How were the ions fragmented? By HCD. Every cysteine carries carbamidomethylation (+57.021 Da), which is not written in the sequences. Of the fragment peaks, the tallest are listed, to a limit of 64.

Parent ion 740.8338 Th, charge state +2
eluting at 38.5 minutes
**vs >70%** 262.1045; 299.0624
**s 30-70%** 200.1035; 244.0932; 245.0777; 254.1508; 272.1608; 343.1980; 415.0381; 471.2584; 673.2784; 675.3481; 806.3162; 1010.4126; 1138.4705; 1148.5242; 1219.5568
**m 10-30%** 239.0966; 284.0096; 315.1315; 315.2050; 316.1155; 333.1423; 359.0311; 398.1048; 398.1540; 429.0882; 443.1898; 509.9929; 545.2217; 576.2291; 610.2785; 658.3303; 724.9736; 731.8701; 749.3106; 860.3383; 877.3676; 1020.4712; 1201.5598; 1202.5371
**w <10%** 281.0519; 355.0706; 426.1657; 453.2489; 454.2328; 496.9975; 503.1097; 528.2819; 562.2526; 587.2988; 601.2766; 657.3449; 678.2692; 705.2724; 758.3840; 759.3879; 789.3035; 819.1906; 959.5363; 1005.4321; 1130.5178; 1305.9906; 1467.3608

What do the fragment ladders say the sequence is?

The uncharged mass of the precursor at m/z 740.8338 (2+) is 1479.653 Da.

y series, C-terminal residue first, counted from water plus a proton (19.018):
y2 262.1045: +243.0867 = a gap (could be D + Q, or E + N, or G + W, in either order)
y3 333.1423: +71.0378 = A
y5 576.2291: +243.0868 = a gap (could be D + Q, or E + N, or G + W, in either order)
y6 705.2724: +129.0433 = E
y7 806.3162: +101.0438 = T
y9 1010.4126: +204.0964 = a gap (could be F + G, in either order)
y10 1138.4705: +128.0579 = Q
From the last y ion to the whole peptide (MH+): 342.19 = a gap (could be R + W, in either order)

b ions: N-terminus first, starting mass one proton (1.007):
b? 272.1608: +271.1535 = a gap (residues unknown)
b? 343.1980: +71.0372 = A
b? 471.2584: +128.0604 = Q
b? 528.2819: +57.0235 = G
b? 675.3481: +147.0662 = F
b? 1020.4712: +345.1231 = a gap (residues unknown)
b? 1148.5242: +128.0530 = Q
b? 1219.5568: +71.0326 = A
Remainder from the last b ion to MH+ minus water: 243.09 = a gap (could be D + Q, or E + N, or G + W, in either order)

Joining the ladders at b 1020.4712 and y 576.2291: 115.03 = D

From these steps alone: [271.1535 Da]AQGFTEDQA[243.0867 Da].

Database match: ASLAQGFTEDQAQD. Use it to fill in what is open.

ASL accounts for the 271.1535 gap (calc. 271.153).
QD accounts for the 243.0867 gap (calc. 243.086).
Its calculated mass is 1479.648 Da, and the precursor gives 1479.653.

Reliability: 0.99
Fragment ions: int(AQ) at 200.1035 | y2-H2O at 244.0932 | y2-NH3 at 245.0777 | b3-H2O at 254.1508 | y2 at 262.1045 | b3 at 272.1608 | y3-H2O at 315.1315 | a4 at 315.2050 | y3-NH3 at 316.1155 | y3 at 333.1423 | b4 at 343.1980 | y4-H2O at 443.1898 | b5-H2O at 453.2489 | b5-NH3 at 454.2328 | b5 at 471.2584 | b6 at 528.2819 | y5 at 576.2291 | b7-H2O at 657.3449 | b7-NH3 at 658.3303 | b7 at 675.3481 | y6 at 705.2724 | b8-H2O at 758.3840 | y7 at 806.3162 | y9 at 1010.4126 | b10 at 1020.4712 | b11-H2O at 1130.5178 | y10 at 1138.4705 | b11 at 1148.5242 | b12-H2O at 1201.5598 | b12-NH3 at 1202.5371 | b12 at 1219.5568